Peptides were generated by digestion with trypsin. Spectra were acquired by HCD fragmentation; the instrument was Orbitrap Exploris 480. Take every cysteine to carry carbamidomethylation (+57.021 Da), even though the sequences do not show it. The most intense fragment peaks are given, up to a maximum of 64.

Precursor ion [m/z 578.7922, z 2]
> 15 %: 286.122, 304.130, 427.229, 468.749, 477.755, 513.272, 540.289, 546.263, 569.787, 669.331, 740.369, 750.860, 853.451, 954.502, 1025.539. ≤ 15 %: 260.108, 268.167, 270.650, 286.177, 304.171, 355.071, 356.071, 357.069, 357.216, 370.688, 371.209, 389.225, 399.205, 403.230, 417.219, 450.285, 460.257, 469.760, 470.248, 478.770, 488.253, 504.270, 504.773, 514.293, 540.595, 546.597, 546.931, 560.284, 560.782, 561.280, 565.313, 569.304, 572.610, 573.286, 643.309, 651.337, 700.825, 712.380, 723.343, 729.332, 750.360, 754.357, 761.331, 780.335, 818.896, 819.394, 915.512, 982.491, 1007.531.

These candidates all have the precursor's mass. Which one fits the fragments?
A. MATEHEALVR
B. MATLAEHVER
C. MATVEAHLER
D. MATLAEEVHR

MATLAEHVER, candidate B.

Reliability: near certain
Peak identities: y3 at 403.23, y4 at 540.29, y5 at 669.33, y6 at 740.37, y6++ at 370.69, y7 at 853.45, y7++ at 427.23, y8 at 954.50, y8++ at 477.76, y9 at 1025.54, y9++ at 513.27, b3 at 304.13, b4 at 417.22, b5 at 488.25, b7 at 754.36, y6-NH3 at 723.34, y8-H2O++ at 468.75, y9-H2O at 1007.53, y9-H2O++ at 504.27, b3-H2O at 286.12, b4-H2O at 399.21, b5-H2O at 470.25, a5 at 460.26, precursor-H2O++ at 569.79, int(ATL-H2O) at 268.17, int(ATL) at 286.18, int(ATLA) at 357.22, y9-H2O++ M+1 at 504.77